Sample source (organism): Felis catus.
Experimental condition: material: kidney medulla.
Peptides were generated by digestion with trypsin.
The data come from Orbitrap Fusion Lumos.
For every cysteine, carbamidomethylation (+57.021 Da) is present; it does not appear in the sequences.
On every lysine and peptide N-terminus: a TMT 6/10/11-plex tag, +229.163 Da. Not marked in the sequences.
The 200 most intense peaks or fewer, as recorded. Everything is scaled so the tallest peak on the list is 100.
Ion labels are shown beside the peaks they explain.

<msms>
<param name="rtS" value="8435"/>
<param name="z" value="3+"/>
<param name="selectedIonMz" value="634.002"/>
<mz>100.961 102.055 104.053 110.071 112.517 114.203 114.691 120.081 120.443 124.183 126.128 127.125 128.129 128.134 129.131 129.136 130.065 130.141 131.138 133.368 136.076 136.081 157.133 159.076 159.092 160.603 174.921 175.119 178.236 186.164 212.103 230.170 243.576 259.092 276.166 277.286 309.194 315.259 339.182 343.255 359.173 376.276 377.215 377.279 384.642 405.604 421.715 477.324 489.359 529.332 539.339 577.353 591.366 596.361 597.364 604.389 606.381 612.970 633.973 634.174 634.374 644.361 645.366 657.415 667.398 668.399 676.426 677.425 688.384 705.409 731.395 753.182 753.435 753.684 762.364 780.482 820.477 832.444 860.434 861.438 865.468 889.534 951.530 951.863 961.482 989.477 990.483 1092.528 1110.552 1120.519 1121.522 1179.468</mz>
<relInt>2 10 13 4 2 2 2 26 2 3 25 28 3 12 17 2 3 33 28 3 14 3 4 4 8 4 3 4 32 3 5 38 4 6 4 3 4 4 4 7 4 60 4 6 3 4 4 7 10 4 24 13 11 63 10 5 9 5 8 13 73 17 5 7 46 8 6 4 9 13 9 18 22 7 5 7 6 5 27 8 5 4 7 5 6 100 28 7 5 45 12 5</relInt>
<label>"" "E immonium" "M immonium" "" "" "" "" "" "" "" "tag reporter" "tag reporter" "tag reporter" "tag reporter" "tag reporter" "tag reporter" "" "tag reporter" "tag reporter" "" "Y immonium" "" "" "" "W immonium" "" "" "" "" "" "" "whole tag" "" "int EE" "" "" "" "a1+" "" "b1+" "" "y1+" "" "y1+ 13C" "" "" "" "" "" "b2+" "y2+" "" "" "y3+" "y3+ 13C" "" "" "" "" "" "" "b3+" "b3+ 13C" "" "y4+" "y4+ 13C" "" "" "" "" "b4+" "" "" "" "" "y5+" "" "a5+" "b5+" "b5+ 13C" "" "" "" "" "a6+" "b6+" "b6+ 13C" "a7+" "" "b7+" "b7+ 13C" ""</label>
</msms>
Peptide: IWDSEEMLAGYK, secure
PTMs: only the fixed ones
Matched intensity: 63%
Bond coverage: 11 of 11
Protein: Asparagine--tRNA ligase, cytoplasmic (NARS1, A0ABI7YM19)
Location: 517-528
Neutral mass: 1898.984 Da
Residues the ladder does not order: none